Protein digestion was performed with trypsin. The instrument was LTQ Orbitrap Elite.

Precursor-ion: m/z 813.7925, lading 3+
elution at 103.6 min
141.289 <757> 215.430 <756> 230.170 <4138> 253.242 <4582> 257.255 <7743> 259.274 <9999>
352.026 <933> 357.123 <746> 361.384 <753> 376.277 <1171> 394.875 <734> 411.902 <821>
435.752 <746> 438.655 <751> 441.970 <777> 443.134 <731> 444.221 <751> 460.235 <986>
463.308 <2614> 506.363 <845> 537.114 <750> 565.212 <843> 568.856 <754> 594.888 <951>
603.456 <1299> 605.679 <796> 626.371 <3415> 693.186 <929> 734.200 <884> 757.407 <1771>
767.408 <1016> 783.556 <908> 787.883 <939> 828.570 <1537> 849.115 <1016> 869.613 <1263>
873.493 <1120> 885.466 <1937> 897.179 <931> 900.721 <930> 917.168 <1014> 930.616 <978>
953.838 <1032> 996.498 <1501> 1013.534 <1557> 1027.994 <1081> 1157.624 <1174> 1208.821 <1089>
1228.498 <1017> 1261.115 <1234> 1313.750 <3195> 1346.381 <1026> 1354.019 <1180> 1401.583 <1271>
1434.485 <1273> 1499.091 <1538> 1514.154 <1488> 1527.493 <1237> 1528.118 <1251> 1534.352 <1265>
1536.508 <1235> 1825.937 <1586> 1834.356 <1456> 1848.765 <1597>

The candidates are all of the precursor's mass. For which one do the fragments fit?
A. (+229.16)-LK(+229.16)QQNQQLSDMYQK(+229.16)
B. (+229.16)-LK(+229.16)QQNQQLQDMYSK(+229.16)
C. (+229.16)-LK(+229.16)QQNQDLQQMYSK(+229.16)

C, i.e. (+229.16)-LK(+229.16)QQNQDLQQMYSK(+229.16).

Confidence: 0.99
Assigned peaks: whole tag 230.17; y1 376.28; y2 463.31; y3 626.37; y4 757.41; b3 828.57; y5 885.47; y6-NH3 996.50; y6 1013.53; b7 1313.75